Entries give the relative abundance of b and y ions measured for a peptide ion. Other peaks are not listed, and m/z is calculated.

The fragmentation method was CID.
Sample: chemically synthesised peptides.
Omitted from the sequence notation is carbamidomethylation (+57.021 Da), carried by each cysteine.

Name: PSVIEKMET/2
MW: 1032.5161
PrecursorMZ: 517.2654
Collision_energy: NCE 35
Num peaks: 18
185.092 110 b2
249.108 50 y2
284.160 130 b3
375.689 30 y6²⁺
380.149 30 y3
393.215 20 b7²⁺
397.245 90 b4
457.736 500 b8²⁺
468.739 20 y8²⁺
508.244 999 y4
526.287 70 b5
637.286 250 y5
654.382 50 b6
750.370 330 y6
785.423 90 b7
849.439 230 y7
914.465 180 b8
936.471 110 y8

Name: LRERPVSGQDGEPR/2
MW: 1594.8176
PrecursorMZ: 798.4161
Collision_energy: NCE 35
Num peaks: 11
272.172 666 y2
458.236 888 y4
555.336 111 b4
598.313 111 b11²⁺
711.360 666 b13²⁺
741.874 111 y13²⁺
758.343 111 y7
1023.569 111 b9
1041.496 222 y10
1138.596 999 b10
1324.660 444 b12

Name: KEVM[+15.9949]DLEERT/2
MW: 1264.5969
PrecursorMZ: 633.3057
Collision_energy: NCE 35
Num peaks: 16
258.145 97 b2
276.167 226 y2
357.213 97 b3
405.209 935 y3
504.249 97 b4
534.252 290 y4
573.777 999 b9²⁺
619.276 451 b5
647.336 774 y5
732.360 64 b6
762.363 483 y6
861.402 580 b7
909.398 387 y7
990.445 161 b8
1008.467 677 y8
1137.509 741 y9

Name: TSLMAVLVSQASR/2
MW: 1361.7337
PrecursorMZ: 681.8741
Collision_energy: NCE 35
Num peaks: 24
262.151 240 y2
302.171 30 b3
333.188 210 y3
430.253 10 y8²⁺
433.212 50 b4
461.247 539 y4
504.249 150 b5
531.292 70 y10²⁺
548.279 999 y5
587.834 70 y11²⁺
603.317 320 b6
631.350 30 y12²⁺
647.347 619 y6
716.401 300 b7
760.431 809 y7
815.470 539 b8
859.500 280 y8
902.502 300 b9
930.537 170 y9
1030.560 170 b10
1061.577 70 y10
1101.597 450 b11
1174.661 20 y11
1188.629 220 b12

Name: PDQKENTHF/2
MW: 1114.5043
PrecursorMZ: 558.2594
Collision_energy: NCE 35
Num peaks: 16
213.087 120 b2
303.145 80 y2
341.146 130 b3
404.193 30 y3
452.220 250 y7²⁺
469.241 50 b4
475.720 999 b8²⁺
509.733 170 y8²⁺
518.236 80 y4
598.283 60 b5
647.278 110 y5
712.326 50 b6
775.373 120 y6
813.374 40 b7
903.432 110 y7
950.433 10 b8

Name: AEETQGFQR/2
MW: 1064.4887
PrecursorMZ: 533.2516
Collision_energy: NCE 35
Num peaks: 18
175.119 157 y1
201.087 371 b2
303.178 285 y2
318.167 43 y5²⁺
330.130 171 b3
368.690 43 y6²⁺
431.177 171 b4
433.212 243 y7²⁺
450.246 200 y3
497.733 71 y8²⁺
507.267 999 y4
559.236 271 b5
616.257 57 b6
635.326 314 y5
736.374 414 y6
763.326 71 b7
865.416 571 y7
891.384 200 b8

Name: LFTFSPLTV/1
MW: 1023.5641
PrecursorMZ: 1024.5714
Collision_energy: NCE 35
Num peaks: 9
429.271 999 y4
516.303 291 y5
596.308 156 b5
663.371 94 y6
693.361 83 b6
764.419 187 y7
806.445 354 b7
907.492 531 b8
911.487 21 y8

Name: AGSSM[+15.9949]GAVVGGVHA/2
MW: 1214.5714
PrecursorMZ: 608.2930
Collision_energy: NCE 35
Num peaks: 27
216.098 10 b3
227.114 100 y2
303.130 30 b4
326.182 20 y3
355.203 30 y8²⁺
383.204 140 y4
440.225 659 y5
450.165 100 b5
457.232 70 y10²⁺
500.748 270 y11²⁺
507.187 90 b6
539.294 699 y6
544.264 270 y12²⁺
563.769 999 b13²⁺
572.774 460 y13²⁺
578.224 460 b7
638.362 430 y7
677.292 170 b8
709.399 150 y8
766.421 470 y9
776.361 240 b9
833.382 60 b10
890.404 20 b11
913.456 140 y10
989.472 90 b12
1000.488 40 y11
1087.520 20 y12

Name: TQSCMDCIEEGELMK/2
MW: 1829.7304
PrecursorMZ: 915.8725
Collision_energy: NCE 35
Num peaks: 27
278.153 60 y2
317.146 60 b3
391.237 220 y3
477.176 60 b4
520.280 80 y4
577.301 480 y5
608.217 90 b5
706.344 599 y6
723.244 240 b6
757.803 90 y12²⁺
801.319 769 y13²⁺
835.387 939 y7
865.349 120 y14²⁺
883.274 110 b7
948.471 330 y8
996.358 240 b8
1108.501 659 y9
1125.401 210 b9
1223.528 789 y10
1254.443 210 b10
1311.465 40 b11
1354.569 440 y11
1440.508 190 b12
1514.599 340 y12
1553.592 100 b13
1601.631 999 y13
1684.632 100 b14

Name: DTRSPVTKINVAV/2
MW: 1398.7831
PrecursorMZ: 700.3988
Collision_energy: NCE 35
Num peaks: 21
328.672 10 b6²⁺
373.183 60 b3
402.235 10 y4
422.269 20 y8²⁺
443.243 20 b8²⁺
460.215 40 b4
499.785 30 b9²⁺
515.319 10 y5
556.807 100 b10²⁺
557.268 40 b5
592.362 160 y11²⁺
606.341 160 b11²⁺
641.859 210 b12²⁺
643.414 999 y6
656.336 220 b6
744.461 30 y7
757.384 130 b7
885.479 70 b8
940.583 20 y9
998.563 80 b9
1027.615 10 y10

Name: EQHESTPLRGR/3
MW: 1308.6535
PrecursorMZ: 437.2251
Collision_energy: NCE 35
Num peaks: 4
388.242 500 y3
393.733 500 y7²⁺
458.254 999 y8²⁺
526.783 999 y9²⁺

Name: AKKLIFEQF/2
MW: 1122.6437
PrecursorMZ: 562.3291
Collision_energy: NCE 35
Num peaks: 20
166.086 32 y1
200.139 105 b2
277.705 42 b5²⁺
294.145 210 y2
328.234 147 b3
351.239 42 b6²⁺
415.760 126 b7²⁺
423.187 221 y3
441.318 294 b4
462.763 179 y7²⁺
479.790 568 b8²⁺
526.811 852 y8²⁺
554.402 999 b5
570.256 84 y4
683.340 242 y5
701.471 452 b6
796.424 158 y6
830.513 452 b7
924.519 421 y7
958.572 147 b8

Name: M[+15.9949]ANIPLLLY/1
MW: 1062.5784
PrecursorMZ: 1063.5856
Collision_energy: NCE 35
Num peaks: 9
333.123 40 b3
446.207 50 b4
543.260 10 b5
618.386 500 y5
656.344 100 b6
731.470 80 y6
769.428 340 b7
845.513 20 y7
882.512 999 b8